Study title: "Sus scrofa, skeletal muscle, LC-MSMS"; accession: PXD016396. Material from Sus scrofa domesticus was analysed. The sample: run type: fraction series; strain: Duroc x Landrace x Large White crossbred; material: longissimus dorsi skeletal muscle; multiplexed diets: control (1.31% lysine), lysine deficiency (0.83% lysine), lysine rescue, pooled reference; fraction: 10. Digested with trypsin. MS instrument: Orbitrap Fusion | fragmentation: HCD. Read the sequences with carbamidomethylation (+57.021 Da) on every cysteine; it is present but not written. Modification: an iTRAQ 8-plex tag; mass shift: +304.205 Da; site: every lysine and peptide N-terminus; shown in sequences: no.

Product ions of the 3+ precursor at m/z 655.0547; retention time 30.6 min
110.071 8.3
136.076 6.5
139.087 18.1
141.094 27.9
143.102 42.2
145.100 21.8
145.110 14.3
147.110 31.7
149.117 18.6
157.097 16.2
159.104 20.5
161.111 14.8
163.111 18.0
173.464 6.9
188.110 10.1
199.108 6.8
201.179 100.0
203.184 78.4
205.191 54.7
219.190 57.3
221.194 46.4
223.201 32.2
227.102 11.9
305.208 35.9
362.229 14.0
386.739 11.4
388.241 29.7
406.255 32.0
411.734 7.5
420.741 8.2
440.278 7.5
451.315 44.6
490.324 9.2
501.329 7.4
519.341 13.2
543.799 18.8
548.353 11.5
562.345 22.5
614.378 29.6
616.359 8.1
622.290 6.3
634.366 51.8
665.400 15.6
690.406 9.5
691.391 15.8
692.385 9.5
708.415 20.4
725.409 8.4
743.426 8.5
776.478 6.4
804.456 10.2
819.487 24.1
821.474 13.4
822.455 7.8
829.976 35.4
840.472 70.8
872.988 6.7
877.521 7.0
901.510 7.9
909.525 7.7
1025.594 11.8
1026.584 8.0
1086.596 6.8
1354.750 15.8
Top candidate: TIDGKPEYK
Confidence in the match: 99%
Modified residues: only the fixed ones
Chemical formula: C68[13C]21H147N20[15N]3O25
Mass error: -6.7 ppm
Explained intensity: 26%
Backbone bonds with an ion: 8 of 8
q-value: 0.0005
Neutral mass: 1962.142 Da
Stretches of unproven order: none
Peak identities:
- y(1), 451.315
- y(2), 614.378
- y(3), 743.426
- y(4), 840.472
- y(4)^2, 420.741
- y(6)^2, 665.400
- b(1), 406.255
- b(2), 519.341
- b(3), 634.366
- b(4), 691.391
- b(5)^2, 562.345
- y(3)-H2O, 725.409
- y(4)-H2O, 822.455
- y(4)-H2O^2, 411.734
- b(2)-H2O, 501.329
- b(3)-H2O, 616.359
- imm Y, 136.076